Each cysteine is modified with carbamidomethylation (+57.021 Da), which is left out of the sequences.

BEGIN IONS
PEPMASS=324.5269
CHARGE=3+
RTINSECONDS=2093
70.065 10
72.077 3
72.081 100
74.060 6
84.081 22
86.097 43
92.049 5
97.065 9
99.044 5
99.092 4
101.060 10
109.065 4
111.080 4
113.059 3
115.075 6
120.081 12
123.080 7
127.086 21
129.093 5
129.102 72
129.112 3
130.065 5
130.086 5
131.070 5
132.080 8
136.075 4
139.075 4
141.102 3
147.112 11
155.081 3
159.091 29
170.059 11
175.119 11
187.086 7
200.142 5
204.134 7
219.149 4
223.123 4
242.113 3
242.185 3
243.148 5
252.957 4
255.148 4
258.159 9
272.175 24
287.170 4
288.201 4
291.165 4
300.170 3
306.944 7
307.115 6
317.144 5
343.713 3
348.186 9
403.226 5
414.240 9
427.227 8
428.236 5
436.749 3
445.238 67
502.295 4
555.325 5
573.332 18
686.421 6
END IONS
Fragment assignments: 72.081 = immonium V, 129.102 = y1-H2O, 445.238 = y5, 86.097 = immonium L/I, 159.091 = immonium W, 272.175 = internal-WI-CO, 84.081 = immonium K-NH3, 127.086 = internal-PG-CO, 573.332 = y6, 147.112 = y1, 70.065 = immonium P, 258.159 = a2, 348.186 = y4, 427.227 = y5-H2O, 204.134 = y2, 74.060 = y1^2+, 686.421 = y7, 130.086 = y1-NH3, 428.236 = y8-NH3^2+, 555.325 = y6-H2O, 291.165 = y3, 223.123 = y5^2+, 287.170 = y6^2+, 300.170 = internal-WI, 155.081 = internal-PG, 343.713 = y7^2+, 436.749 = y8^2+, 242.185 = internal-IK, 242.113 = internal-PGS
Suggested sequence: VWIKPGSGK (99%)
Theoretical neutral mass: 970.5600 Da; Share of listed intensity explained: 71%; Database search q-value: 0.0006

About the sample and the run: Metaproteomics of free-living bacterioplankton (0.2–3 µm) during a North Sea spring phytoplankton bloom, sampled at 7 am and 9 pm on three consecutive days to resolve semi-diurnal changes, plus single morning samples six days before and four days after to capture longer-term changes. Each filter was analysed in replicate by gel fractionation LC-MS/MS. Conditions of this sample: organism: bacterioplankton community (unclassified bacteria); material: seawater, 0.2-3 µm filter fraction (free-living bacteria); setting: coastal North Sea, 1 m depth, spring phytoplankton bloom; time: sampling day 7; time of day: 9 pm (late); fraction: gel slice 20. Protein cleavage by trypsin. Spectra from Q Exactive, fragmentation method HCD.